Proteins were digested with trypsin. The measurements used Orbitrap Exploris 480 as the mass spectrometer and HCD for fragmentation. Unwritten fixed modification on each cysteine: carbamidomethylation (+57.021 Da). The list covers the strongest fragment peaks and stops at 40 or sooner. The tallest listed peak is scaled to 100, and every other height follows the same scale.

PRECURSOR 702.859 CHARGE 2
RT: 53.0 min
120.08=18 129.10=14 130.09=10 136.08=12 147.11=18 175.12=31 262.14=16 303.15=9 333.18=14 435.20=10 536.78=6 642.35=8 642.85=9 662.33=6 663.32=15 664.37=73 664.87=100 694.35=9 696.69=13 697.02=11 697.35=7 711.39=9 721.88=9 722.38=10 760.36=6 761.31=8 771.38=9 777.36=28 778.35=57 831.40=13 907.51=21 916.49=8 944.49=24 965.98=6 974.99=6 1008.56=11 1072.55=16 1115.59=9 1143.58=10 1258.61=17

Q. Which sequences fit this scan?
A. PFTREEALQADK (very high, 99%)

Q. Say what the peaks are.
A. 120.08 is F immonium, 129.10 is y1-H2O+, 130.09 is y1-NH3+, 147.11 is y1+, 262.14 is y2+, 333.18 is y3+, 536.78 is b9++, 694.35 is parent-NH3++, 760.36 is b6+, 831.40 is b7+, 916.49 is a8+, 944.49 is b8+, 1072.55 is b9+, 1115.59 is a10+, 1143.58 is b10+, 1258.61 is b11+

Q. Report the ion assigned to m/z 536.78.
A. Peak at m/z 536.78, assigned b9++: the first 9 residues (PFTREEALQ), charge 2+.

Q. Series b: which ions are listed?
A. b6, b7, b8, b9, b10 and b11.